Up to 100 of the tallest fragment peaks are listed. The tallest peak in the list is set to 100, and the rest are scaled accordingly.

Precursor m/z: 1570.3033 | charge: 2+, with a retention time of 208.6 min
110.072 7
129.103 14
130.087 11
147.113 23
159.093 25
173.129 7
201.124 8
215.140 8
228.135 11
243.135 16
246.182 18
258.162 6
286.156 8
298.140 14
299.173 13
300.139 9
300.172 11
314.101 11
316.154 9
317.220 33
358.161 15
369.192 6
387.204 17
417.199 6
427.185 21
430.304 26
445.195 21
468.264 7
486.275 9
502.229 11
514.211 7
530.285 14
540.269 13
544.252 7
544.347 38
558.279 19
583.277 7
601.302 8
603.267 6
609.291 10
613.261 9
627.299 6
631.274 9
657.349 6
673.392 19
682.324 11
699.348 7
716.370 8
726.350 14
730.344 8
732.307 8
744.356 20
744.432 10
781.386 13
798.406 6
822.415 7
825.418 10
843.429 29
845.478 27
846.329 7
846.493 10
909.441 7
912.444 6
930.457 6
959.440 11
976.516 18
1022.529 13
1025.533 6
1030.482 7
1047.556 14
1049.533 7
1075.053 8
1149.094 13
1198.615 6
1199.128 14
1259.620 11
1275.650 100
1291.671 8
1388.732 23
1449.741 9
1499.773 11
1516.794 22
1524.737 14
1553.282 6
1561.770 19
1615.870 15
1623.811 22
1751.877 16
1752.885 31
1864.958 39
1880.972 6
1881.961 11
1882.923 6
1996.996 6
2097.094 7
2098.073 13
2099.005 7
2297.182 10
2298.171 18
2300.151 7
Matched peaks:
immonium H	110.07
y1-H2O	129.10
y1-NH3	130.09
y1	147.11
immonium W	159.09
int(SL-CO)	173.13
int(SL)	201.12
a2	215.14
int(VQ)	228.14
b2	243.14
y2	246.18
int(WV-CO)	258.16
int(WV)	286.16
int(DSL-H2O)	298.14
int(NLA)	299.17
int(PMA)	300.14
int(LW)	300.17
int(DSL)	316.15
y3	317.22
b3	358.16
int(SLW-H2O)	369.19
int(SLW)	387.20
a4	417.20
b4-H2O	427.19
y4	430.30
b4	445.20
int(SLWV)	486.28
int(DSLW)	502.23
a5	530.29
b5-H2O	540.27
y5	544.35
b5	558.28
int(PMAMTA)	603.27
y6	673.39
b6-H2O	726.35
b6	744.36
y7	744.43
b7-H2O	825.42
b7	843.43
y8	845.48
b8-H2O	912.44
b8	930.46
y9	976.52
b9-H2O	1025.53
y10	1047.56
y21^2	1149.09
y22^2	1198.62
b11	1259.62
y12	1275.65
y23^2	1291.67
y13	1388.73
y14-NH3	1499.77
y14	1516.79
b13	1524.74
p-NH3^2	1561.77
y15	1615.87
b14	1623.81
b15	1751.88
b15 iso1	1752.89
b16	1864.96
y17	1880.97
y17 iso1	1881.96
y21	2297.18
y21 iso1	2298.17
Proposed peptide: LEDSLWVSLTDQHVQLPMAMTAENLAVK
Match confidence: secure, 99%
Theoretical neutral mass: 3138.5730 Da
Species: Homo sapiens
Precursor neutral mass: 3138.592 Da

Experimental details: Sampled organism(s): Homo sapiens. Conditions of this sample: method: Q Exactive, LC-MS/MS. Digestion: trypsin. Precursor fragmentation: HCD.